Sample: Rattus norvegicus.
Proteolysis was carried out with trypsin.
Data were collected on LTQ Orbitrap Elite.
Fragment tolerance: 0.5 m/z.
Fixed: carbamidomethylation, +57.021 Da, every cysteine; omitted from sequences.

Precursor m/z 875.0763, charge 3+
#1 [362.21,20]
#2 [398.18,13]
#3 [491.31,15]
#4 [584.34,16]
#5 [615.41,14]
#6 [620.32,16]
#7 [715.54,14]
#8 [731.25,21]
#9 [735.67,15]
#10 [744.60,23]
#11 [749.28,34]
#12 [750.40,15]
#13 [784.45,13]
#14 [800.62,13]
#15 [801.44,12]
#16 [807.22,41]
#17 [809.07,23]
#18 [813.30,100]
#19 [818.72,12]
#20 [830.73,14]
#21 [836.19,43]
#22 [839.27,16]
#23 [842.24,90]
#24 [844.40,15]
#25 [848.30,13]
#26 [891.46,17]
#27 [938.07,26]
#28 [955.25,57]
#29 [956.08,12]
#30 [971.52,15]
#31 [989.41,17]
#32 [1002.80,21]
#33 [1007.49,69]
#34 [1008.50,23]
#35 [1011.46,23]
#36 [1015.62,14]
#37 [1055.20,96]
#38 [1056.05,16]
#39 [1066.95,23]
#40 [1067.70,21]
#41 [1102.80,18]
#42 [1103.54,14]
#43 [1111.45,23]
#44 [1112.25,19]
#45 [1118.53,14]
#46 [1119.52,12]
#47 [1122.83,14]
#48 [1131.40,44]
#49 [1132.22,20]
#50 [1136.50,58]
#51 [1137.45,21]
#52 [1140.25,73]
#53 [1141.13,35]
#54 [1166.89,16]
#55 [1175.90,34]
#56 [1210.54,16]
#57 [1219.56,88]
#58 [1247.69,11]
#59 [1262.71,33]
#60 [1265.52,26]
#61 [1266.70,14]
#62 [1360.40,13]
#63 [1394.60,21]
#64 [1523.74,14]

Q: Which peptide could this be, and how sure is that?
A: VSSAGLSLKKEEEEEEEEEEGASK
Est. probability: 0.99

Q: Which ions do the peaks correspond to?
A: {"y4+": 362.21, "y5+": 491.31, "y6+": 620.32, "y7+": 749.28, "y9+": 1007.49, "y10+": 1136.50, "y11+": 1265.52, "y12+": 1394.60, "y13+": 1523.74, "y16++": 955.25, "y17++": 1011.46, "y18++": 1055.20, "y19++": 1111.45, "y20++": 1140.25, "y21++": 1175.90, "y21+++": 784.45, "y22+++": 813.30, "y23++": 1262.71, "y23+++": 842.24, "b8+": 715.54, "b10+": 971.52, "b12++": 615.41, "b14++": 744.60, "b15++": 809.07, "b17++": 938.07, "b19++": 1066.95, "b20++": 1131.40, "y7-H2O+": 731.25, "y9-H2O+": 989.41, "y10-H2O+": 1118.53, "b7-H2O+": 584.34, "b18++ or y17-H2O++": 1002.80, "y7+ 13C": 750.40, "y9+ 13C": 1008.50, "y10-H2O+ 13C": 1119.52, "y10+ 13C": 1137.45, "y11+ 13C": 1266.70}

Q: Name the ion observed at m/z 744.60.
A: Identity of m/z 744.60: b14++ - the first 14 residues (VSSAGLSLKKEEEE), charge 2+.